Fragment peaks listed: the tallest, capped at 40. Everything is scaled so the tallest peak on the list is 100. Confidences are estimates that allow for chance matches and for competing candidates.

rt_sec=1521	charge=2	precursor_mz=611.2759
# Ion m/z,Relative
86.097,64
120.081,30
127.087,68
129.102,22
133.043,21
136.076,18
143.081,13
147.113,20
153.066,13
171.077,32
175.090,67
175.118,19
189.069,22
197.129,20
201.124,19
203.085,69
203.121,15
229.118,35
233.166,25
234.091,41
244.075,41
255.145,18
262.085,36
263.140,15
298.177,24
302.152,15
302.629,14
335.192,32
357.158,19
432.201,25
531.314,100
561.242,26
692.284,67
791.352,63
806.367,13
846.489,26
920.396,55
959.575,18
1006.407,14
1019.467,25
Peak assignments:
175.118: y1 +R
432.201: y3 +C[Carbamidomethyl]P
561.242: y4 +E
692.284: y5 +M
791.352: y6 +V
920.396: y7 +E
1019.467: y8 +V
203.085: b2 +AM
302.152: b3 +V
255.145: y2-NH3
175.090: a2
133.043: imm(C(cam))
Leading candidate: AMVEVMEC[Carbamidomethyl]PR (0.99)
Elemental formula: C49H84N14O16S3 | Calculated monoisotopic mass: 1220.5352 Da | Matched intensity: 37% | Cleavages seen: 7 of 9 | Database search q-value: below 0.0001 | Source protein: L-threonine 3-dehydrogenase, mitochondrial (EmuJ_000511900, A0A068Y017) | Location: 260-269 | Species: Echinococcus multilocularis | Residues the ladder does not order: A1-M2, C8-P9

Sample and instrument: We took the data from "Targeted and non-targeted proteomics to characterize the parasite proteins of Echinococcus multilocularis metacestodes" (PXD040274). Sampled organism(s): Echinococcus multilocularis. Peptides were generated by digestion with trypsin. Peptides were fragmented with HCD.